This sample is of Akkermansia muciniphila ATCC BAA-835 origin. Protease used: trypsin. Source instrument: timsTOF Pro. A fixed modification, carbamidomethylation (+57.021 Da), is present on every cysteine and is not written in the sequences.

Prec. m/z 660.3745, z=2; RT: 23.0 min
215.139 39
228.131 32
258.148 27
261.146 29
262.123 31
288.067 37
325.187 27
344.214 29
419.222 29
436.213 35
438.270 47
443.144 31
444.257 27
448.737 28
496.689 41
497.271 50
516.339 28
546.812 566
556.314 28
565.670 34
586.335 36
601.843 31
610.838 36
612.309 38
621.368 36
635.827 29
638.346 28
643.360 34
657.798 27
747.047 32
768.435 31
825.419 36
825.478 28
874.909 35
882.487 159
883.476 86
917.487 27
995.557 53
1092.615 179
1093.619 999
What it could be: {"VQPIGGFVFLSR": "near certain"}
Modifications: none
Formula: C63H98N16O15
Calculated monoisotopic mass: 1318.7398 Da
Mass error: -4.0 ppm
Share of listed intensity explained: 38%
Bond coverage: 6 of 11
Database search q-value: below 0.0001
Protein: exo-alpha-sialidase (Amuc_1547, B2ULI1)
Protein positions: 107-118
Measured neutral mass: 1318.734 Da
What each peak is: 621.368 y5+; 768.435 y6+ +F; 882.487 y8+ +GG; 995.557 y9+ +I; 1092.615 y10+ +P; 546.812 y10++; 610.838 y11++ +Q; 228.131 b2+ +VQ; 325.187 b3+ +P; 438.270 b4+ +I; 601.843 y11-H2O++